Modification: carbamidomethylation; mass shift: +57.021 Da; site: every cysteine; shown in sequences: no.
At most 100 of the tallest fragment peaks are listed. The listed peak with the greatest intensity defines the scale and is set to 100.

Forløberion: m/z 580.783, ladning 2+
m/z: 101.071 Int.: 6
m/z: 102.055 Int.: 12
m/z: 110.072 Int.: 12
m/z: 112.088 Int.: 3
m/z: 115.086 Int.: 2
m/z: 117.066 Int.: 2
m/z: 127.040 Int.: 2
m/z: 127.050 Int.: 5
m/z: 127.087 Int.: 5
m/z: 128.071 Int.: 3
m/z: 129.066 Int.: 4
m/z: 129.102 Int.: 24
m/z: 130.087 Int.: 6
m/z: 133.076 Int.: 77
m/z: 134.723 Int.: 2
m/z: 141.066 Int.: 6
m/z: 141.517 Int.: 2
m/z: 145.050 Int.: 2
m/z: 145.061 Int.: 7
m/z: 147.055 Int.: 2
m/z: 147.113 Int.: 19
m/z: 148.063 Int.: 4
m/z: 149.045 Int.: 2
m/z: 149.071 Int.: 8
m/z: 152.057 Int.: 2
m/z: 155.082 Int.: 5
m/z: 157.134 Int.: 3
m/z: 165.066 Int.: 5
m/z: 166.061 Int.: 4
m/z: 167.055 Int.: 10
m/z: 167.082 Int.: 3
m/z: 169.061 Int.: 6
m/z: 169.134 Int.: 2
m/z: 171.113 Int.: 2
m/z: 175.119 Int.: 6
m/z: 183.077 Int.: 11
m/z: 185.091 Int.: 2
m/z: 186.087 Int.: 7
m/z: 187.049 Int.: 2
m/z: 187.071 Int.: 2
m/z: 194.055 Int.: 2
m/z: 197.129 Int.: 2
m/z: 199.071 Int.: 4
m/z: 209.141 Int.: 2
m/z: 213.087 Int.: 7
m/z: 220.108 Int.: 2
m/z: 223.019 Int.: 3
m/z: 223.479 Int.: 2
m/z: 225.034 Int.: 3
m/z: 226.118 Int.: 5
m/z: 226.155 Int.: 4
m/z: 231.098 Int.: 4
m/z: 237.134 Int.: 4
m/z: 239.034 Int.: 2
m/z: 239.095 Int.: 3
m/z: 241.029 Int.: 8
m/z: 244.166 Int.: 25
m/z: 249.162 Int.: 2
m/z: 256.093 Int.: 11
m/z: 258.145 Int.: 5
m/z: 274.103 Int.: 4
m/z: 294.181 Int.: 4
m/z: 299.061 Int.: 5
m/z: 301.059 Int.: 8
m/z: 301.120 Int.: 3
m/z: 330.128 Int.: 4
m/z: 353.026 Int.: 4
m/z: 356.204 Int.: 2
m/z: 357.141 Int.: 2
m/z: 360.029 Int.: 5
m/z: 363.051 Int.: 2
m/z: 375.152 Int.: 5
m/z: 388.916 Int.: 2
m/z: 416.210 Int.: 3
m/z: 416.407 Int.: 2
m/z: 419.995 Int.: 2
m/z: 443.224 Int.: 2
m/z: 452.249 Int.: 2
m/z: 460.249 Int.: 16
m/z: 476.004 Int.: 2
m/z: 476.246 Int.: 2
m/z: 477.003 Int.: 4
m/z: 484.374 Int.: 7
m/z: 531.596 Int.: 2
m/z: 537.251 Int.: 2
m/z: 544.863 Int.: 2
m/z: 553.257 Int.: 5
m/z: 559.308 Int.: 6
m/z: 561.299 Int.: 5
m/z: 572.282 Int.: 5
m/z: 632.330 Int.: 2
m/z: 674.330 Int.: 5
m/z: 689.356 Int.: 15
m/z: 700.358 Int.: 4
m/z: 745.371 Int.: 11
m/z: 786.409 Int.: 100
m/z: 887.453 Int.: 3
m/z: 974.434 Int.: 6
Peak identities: 175.119 = y1 +R; 460.249 = y4 +PST; 561.299 = y5 +T; 632.330 = y6 +A; 689.356 = y7 +G; 786.409 = y8 +P; 887.453 = y9 +T; 145.061 = b2 +GS; 274.103 = b3 +E; 375.152 = b4 +T; 443.224 = y4-NH3; 127.050 = b2-H2O; 256.093 = b3-H2O; 357.141 = b4-H2O; 117.066 = a2; 226.118 = PGA internal; 102.055 = E immonium; 112.088 = R-NH3 immonium
Match: GSETPGATPSTR
Confidence in the match: 99%
Next best: -
Chemical formula: C46H77N15O20; Explained intensity: 31%; Cleavages seen: 8 of 11; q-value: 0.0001; Protein match: Splicing factor 3B subunit 1 (sf3b1, F1QQZ1); Residues: 253-264; Taxon: Danio rerio; Measured neutral mass: 1159.551 Da

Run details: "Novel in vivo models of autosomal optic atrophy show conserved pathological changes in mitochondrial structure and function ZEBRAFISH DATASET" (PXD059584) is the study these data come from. This one is from Danio rerio. Recorded for this sample: material: larval heads. The enzyme used for digestion was trypsin. MS/MS acquired on Q Exactive. Fragment peaks have been charge-reduced to 1+ wherever their charge could be determined.